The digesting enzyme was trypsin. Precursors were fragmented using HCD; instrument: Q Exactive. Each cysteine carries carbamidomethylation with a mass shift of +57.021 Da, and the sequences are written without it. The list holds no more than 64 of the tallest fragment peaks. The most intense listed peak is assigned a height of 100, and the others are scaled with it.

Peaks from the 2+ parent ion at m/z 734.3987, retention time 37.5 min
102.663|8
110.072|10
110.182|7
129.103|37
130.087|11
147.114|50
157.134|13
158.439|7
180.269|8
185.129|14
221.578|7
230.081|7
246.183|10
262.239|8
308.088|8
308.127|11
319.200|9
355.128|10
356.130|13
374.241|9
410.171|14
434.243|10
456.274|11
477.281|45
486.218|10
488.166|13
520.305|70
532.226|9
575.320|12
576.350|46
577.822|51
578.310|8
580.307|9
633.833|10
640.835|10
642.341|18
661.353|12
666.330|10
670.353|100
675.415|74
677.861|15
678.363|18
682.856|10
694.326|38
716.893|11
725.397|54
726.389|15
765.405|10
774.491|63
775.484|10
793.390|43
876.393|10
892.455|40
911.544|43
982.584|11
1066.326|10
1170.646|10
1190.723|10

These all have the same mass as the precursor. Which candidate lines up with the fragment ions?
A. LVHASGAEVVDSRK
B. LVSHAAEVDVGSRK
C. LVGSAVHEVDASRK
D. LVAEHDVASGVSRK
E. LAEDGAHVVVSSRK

E: LAEDGAHVVVSSRK. Number of matched b and y ions: 3 for A, 3 for B, 3 for C, 3 for D and 18 for E.

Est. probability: 99%
Peak annotations: immonium H = 110.072, y1-H2O = 129.103, y1-NH3 = 130.087, y1 = 147.114, a2 = 157.134, b2 = 185.129, y8²⁺ = 456.274, y4 = 477.281, b5 = 486.218, y10²⁺ = 520.305, y5 = 576.350, y11²⁺ = 577.822, y12-NH3²⁺ = 633.833, y12²⁺ = 642.341, b13²⁺ = 661.353, y6 = 675.415, y13²⁺ = 677.861, y13²⁺+i = 678.363, b7 = 694.326, prec-H2O²⁺ = 725.397, y7 = 774.491, b8 = 793.390, b9 = 892.455, y8 = 911.544, y9 = 982.584